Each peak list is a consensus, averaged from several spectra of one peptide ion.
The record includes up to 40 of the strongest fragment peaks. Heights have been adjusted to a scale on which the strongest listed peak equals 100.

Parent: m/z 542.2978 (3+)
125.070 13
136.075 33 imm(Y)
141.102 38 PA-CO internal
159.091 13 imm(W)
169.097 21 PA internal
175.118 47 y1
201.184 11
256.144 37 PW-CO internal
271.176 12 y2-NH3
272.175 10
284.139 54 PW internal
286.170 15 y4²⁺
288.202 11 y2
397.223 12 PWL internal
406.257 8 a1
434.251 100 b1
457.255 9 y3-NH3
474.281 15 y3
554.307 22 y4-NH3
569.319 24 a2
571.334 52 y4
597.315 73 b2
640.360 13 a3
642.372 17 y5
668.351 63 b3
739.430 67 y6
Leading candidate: [iTRAQ8plex]-EYAAFPAPWLR (confident)
Formula: C72[13C]7H113N18[15N]O18; Explained intensity: 96%; Cleavages seen: 9 of 10; Residues whose order the peaks leave open: A4-F5

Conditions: The sample is from Arabidopsis thaliana. Tandem mass spectra were obtained by HCD.